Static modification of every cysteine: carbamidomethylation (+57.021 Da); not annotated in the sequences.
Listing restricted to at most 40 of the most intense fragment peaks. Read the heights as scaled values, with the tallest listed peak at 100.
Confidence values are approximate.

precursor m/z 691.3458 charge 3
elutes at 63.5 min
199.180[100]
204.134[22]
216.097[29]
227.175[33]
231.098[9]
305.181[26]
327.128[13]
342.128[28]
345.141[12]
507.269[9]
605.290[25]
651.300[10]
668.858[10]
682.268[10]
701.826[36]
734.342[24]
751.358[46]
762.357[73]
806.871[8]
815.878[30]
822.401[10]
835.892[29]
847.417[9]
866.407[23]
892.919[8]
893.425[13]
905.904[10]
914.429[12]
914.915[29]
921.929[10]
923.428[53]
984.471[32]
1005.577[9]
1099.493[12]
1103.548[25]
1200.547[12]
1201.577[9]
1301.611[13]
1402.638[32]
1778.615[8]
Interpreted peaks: a2 = 199.18, y2 = 204.13, int. NT = 216.10, b2 = 227.18, int. TE = 231.10, y3 = 305.18, int. NTE-H2O = 327.13, int. NTE = 345.14, y6 = 605.29, y12(2+) = 651.30, y13(2+) = 701.83, y7 = 734.34, y14(2+) = 751.36, y15-H2O(2+) = 806.87, y15(2+) = 815.88, y8 = 847.42, y16(2+) = 866.41, y17-H2O(2+) = 914.43, y17-NH3(2+) = 914.92, y17(2+) = 923.43, y9 = 984.47, y10 = 1099.49, y11 = 1200.55, y12 = 1301.61, y13 = 1402.64
Match: LLNTEVTTTDHLENGETGK
Confidence: firm
Explained intensity: 71% | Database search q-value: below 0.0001 | Taxon: Mus musculus | Observed mass: 2071.016 Da

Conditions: The sample under study is from Mus musculus. Recorded for this sample: strain: 4T1; tumor type: breast cancer; extract: membrane-enriched fraction. Protease: trypsin. The spectra come from Q Exactive, and fragmentation was by HCD.